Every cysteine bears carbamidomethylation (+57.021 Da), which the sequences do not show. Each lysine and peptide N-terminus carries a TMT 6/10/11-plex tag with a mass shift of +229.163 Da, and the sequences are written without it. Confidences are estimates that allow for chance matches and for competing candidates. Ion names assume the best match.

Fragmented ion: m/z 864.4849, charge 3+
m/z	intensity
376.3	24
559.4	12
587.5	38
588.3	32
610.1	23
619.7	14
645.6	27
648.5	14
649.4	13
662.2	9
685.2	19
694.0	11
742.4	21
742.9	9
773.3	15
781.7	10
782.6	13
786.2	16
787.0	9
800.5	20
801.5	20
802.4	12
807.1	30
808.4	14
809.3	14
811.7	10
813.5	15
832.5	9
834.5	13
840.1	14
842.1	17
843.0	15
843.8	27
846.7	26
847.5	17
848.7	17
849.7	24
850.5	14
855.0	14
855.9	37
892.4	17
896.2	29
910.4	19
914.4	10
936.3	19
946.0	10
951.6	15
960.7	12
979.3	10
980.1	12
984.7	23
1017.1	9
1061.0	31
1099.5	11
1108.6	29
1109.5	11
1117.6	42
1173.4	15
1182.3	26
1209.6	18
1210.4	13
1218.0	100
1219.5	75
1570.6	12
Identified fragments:
  376.3 y1 +K
  662.2 y4 +NTA
  896.2 y14^2
  960.7 y15^2 +E
  1017.1 y16^2 +I
  1061.0 y17^2 +S
  1117.6 y18^2 +L
  559.4 b3 +ELS
  914.4 b6 +IEL
  685.2 b10^2
  742.4 b11^2 +D
  807.1 b12^2 +E
  892.4 b14^2 +VA
  1099.5 b8 or b18-H2O^2
  1108.6 y8 or b18^2
ID: ELSIELANIRDEVAFNTAK [0.99]
Formula: C109[13C]8H193N27[15N]2O36
Mass error: -1.7 ppm
Share of listed intensity explained: 24%
Bond coverage: 12 of 18
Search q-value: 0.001
Protein match: Microtubule-associated tumor suppressor candidate 2 homolog (Mtus2, Q3UHD3)
Protein's organism: Mus musculus
Measured neutral mass: 2590.433 Da
Order not shown by the fragments: A7-R10, V13-A14, N16-A18

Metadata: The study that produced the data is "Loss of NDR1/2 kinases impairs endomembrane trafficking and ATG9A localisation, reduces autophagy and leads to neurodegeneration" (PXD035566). The sample was taken from Mus musculus. Proteins were digested with trypsin. Note that the data were acquired on Orbitrap Eclipse with CID fragmentation. Fragment m/z values are accurate only to about 0.5.